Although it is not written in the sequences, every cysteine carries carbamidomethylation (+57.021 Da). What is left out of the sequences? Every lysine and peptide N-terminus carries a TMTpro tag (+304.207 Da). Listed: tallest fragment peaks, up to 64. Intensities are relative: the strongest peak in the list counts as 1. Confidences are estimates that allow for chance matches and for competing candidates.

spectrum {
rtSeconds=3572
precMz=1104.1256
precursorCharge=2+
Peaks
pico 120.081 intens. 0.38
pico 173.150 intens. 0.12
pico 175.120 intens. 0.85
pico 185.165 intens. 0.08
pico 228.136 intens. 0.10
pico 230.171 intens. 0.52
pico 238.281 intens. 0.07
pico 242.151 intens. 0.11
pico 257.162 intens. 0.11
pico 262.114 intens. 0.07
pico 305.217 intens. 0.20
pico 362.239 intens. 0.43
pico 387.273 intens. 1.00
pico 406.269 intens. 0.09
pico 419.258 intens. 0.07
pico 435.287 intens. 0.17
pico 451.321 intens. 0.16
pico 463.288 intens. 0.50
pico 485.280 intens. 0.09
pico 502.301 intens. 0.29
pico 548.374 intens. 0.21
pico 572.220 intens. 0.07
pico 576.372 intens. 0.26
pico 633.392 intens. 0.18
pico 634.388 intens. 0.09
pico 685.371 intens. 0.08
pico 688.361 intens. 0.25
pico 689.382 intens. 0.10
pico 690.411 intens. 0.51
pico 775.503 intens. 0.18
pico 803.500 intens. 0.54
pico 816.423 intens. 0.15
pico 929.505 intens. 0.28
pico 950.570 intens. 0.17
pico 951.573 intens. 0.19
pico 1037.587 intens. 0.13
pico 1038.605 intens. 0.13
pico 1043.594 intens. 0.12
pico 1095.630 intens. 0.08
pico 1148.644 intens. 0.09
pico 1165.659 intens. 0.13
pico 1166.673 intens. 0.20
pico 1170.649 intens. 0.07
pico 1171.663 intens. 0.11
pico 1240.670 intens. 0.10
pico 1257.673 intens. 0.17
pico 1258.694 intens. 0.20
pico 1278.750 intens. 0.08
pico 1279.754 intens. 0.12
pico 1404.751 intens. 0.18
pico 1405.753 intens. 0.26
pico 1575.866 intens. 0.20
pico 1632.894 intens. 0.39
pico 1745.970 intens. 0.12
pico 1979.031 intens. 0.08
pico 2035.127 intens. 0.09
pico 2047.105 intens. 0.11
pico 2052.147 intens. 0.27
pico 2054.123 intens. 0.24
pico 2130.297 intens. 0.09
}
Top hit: GTLGGLFSQILQGEDIVR, 99%
Modified residues: only the fixed ones
Theoretical neutral mass: 2206.2282 Da
Error: +3.8 ppm
Explained intensity: 67%
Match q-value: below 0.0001
Residues the ladder does not order: G13-E14, I16-V17
Labelled peaks: 175.120 -> y1; 387.273 -> y3; 502.301 -> y4; 688.361 -> y6; 816.423 -> y7; 929.505 -> y8; 1170.649 -> y10; 1257.673 -> y11; 1404.751 -> y12; 362.239 -> b1; 463.288 -> b2; 576.372 -> b3; 633.392 -> b4; 690.411 -> b5; 803.500 -> b6; 950.570 -> b7; 1037.587 -> b8; 1165.659 -> b9; 1278.750 -> b10; 257.162 -> y2-NH3; 485.280 -> y4-NH3; 1240.670 -> y11-NH3; 1148.644 -> b9-NH3; 435.287 -> a2; 548.374 -> a3; 775.503 -> a6; 228.136 -> LGG internal; 242.151 -> QI internal; 120.081 -> imm. F; 305.217 -> whole tag; 951.573 -> b7 isotope; 1405.753 -> y12 isotope

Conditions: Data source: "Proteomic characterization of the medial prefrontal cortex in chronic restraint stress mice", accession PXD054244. This one is from Mus musculus. The peptides come from proteins digested with trypsin. These spectra were measured on Orbitrap Fusion Lumos.